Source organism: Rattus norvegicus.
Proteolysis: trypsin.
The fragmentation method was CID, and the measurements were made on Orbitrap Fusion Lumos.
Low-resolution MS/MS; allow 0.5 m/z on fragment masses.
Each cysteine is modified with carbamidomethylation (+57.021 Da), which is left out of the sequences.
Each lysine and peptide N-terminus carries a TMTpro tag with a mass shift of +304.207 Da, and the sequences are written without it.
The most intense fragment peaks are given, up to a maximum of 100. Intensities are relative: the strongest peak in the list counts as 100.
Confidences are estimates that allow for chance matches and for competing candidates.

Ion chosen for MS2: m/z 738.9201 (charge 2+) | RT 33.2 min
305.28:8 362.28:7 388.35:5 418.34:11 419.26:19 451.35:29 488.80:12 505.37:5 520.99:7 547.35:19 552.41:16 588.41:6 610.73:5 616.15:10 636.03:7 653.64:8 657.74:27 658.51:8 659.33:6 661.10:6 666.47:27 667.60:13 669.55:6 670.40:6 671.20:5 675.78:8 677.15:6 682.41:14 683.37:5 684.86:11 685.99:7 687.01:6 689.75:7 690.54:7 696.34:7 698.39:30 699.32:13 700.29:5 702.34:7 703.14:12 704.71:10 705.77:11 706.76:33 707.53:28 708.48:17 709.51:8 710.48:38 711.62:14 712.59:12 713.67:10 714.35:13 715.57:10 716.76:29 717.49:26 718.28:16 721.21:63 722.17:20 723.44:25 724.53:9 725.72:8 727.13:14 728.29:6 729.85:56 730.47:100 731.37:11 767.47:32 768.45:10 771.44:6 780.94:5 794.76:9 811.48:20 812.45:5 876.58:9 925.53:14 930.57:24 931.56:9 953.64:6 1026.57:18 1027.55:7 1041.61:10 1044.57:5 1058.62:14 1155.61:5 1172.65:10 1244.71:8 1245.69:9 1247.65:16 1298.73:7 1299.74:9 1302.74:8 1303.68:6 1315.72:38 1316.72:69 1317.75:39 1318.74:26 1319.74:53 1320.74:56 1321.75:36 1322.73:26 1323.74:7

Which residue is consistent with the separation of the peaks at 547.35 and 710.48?
Gap: 163.13 | Match: tyrosine (Y) | Residue mass: 163.06

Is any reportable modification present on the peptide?
No modification to report.

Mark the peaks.
m/z 451.35: y1
m/z 552.41: y2
m/z 666.47: y3
m/z 767.47: y4
m/z 930.57: y5
m/z 1058.62: y6
m/z 419.26: b1
m/z 547.35: b2
m/z 710.48: b3
m/z 811.48: b4
m/z 925.53: b5
m/z 1026.57: b6
m/z 1041.61: y6-17
m/z 682.41: a3
m/z 729.85: parent-18^2
m/z 667.60: y3 M+1
m/z 711.62: b3 M+1
m/z 768.45: y4 M+1
m/z 812.45: b4 M+1
m/z 931.56: y5 M+1
m/z 1027.55: b6 M+1

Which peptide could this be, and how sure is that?
NQYTNTK
Probability: 99%

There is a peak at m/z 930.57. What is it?
m/z 930.57 is y5: the last 5 residues (YTNTK), charge 1+.

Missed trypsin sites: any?
Zero missed sites.

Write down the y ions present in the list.
y1, y2, y3, y4, y5 and y6.

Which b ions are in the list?
b1, b2, b3, b4, b5 and b6.